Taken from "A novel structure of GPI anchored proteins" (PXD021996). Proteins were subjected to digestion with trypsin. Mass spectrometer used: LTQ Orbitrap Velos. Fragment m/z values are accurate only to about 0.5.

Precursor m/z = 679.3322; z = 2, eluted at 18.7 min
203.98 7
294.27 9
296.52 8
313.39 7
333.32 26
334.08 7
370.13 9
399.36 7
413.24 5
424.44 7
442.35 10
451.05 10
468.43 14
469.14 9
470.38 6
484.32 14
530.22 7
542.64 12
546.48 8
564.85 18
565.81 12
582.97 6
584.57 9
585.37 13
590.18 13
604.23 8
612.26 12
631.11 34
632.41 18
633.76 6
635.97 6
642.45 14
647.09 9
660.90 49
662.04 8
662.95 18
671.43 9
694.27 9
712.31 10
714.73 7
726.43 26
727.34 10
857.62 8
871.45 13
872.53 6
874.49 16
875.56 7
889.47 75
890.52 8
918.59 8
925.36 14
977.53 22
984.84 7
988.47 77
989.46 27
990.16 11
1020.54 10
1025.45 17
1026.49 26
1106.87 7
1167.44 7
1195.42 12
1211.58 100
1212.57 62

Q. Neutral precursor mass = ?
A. That works out to 1356.650 Da: (m/z − 1.00728) × 2.

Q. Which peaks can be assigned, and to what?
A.
333.32  y2
370.13  b4
484.32  y3
612.26  y4
632.41  b6
726.43  y5
727.34  y5 M+1
857.62  b8-NH3
871.45  y6-H2O
872.53  y6-H2O M+1
874.49  b8
875.56  b8 M+1
889.47  y6
890.52  y6 M+1
988.47  y7
989.46  y7 M+1
1025.45  b9
1211.58  b10
1212.57  b10 M+1

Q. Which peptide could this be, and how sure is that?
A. {"AGLQVYNKC(+47.98)WK": "90%"}

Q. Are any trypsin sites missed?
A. 1 altogether: after K8.